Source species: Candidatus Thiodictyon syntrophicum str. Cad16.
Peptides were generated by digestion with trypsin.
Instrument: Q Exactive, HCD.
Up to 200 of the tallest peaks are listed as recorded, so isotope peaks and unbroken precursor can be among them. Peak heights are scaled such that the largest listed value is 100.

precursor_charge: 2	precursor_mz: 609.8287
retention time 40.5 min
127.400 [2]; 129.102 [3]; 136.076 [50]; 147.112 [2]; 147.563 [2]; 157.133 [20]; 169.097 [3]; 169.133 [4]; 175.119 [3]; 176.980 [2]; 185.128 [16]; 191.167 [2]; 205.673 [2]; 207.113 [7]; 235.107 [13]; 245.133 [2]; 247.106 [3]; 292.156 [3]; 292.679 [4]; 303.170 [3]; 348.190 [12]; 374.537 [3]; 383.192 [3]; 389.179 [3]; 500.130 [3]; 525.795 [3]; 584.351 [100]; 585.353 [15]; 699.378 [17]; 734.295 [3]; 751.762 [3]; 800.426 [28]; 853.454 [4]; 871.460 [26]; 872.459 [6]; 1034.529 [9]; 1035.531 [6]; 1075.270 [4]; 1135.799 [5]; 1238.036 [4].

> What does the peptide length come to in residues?
12 residues.

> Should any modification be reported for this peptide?
No, there is none to report.

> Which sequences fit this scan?
#1 ALYATDPAVAAR (very high)

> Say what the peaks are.
immonium Y = 136.08, a2 = 157.13, int(PA) = 169.10, y1 = 175.12, b2 = 185.13, int(YA-CO) = 207.11, int(YA) = 235.11, y6++ = 292.68, b3 = 348.19, int(DPAV) = 383.19, y6 = 584.35, y6 isotope = 585.35, y7 = 699.38, y8 = 800.43, y9-H2O = 853.45, y9 = 871.46, y9 isotope = 872.46, y10 = 1034.53, y10 isotope = 1035.53

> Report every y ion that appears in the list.
y1, y6, y7, y8, y9 and y10.

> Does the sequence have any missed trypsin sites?
Missed sites: 0.

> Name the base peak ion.
You are looking at y6 at m/z 584.351, which corresponds to the last 6 residues (PAVAAR), charge 1+.

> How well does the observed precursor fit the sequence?
theoretical_mz=609.8275; error=+2.0 ppm.